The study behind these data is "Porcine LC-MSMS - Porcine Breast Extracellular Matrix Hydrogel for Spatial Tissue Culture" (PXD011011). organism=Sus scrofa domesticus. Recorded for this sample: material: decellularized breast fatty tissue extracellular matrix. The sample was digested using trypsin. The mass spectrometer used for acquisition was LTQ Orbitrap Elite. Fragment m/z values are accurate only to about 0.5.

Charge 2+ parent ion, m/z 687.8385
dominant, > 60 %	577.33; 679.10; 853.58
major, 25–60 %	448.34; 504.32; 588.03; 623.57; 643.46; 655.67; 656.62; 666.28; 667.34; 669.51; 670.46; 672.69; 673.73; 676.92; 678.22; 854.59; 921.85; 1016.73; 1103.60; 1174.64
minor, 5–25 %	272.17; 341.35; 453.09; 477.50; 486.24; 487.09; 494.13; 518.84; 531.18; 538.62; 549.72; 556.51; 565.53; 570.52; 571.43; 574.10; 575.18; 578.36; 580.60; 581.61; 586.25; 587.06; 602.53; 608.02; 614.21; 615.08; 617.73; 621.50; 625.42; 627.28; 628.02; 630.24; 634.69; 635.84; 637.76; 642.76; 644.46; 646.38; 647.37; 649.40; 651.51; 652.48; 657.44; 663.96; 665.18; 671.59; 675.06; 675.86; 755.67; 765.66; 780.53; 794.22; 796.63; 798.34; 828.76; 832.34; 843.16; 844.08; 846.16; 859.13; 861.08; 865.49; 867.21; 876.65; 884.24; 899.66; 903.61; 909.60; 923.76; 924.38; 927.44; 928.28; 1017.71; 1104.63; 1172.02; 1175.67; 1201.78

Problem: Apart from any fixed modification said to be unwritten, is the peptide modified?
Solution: Yes, it has carbamidomethylation on C9.

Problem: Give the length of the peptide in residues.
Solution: 11 residues.

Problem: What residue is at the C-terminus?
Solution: R, arginine.

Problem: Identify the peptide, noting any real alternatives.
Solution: SLASYYIEC(+57.02)IR (99%)

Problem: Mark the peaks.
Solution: [(853.58, "y6+"), (679.10, "p-H2O++"), (577.33, "y4+"), (854.59, "y6+ isotope"), (588.03, "y9++"), (448.34, "y3+"), (1103.60, "y8+"), (667.34, "b6-H2O+"), (504.32, "b5-H2O+"), (1174.64, "y9+"), (578.36, "y4+ isotope"), (1104.63, "y8+ isotope"), (927.44, "b8+"), (272.17, "b3+"), (1175.67, "y9+ isotope"), (341.35, "b4-H2O+")]

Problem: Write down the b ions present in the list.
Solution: b3 and b8.

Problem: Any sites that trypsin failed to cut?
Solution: No missed sites.

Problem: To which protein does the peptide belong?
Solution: Fatty acid synthase (A0A4X1U8L3), residues 2313 to 2323; the same sequence is also encoded elsewhere (other genes: 8).